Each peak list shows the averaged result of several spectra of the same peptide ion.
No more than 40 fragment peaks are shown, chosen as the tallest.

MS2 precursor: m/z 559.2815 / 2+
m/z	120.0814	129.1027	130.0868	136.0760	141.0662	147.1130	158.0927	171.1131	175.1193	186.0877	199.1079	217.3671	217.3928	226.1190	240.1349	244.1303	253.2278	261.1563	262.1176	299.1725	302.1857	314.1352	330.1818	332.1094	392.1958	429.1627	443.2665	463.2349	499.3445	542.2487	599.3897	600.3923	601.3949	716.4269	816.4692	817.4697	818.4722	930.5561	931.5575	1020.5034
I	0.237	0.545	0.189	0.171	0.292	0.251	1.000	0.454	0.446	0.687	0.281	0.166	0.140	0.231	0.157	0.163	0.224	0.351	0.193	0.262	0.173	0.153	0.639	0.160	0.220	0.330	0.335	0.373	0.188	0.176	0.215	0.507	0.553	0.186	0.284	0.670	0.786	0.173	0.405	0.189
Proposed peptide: PTDDLIAMNK [99%]
Modified residues: none; Molecular formula: C47H80N12O17S; Monoisotopic mass: 1116.5485 Da
Annotated peaks:
129.1027: y1-H2O
130.0868: y1-NH3
147.1130: y1
171.1131: a2
199.1079: b2
244.1303: y2-NH3
261.1563: y2
314.1352: b3
332.1094: internal TDD
392.1958: y3
429.1627: b4
463.2349: y4
542.2487: b5
1020.5034: y9

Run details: Species sampled: Escherichia coli. Fragmentation | HCD.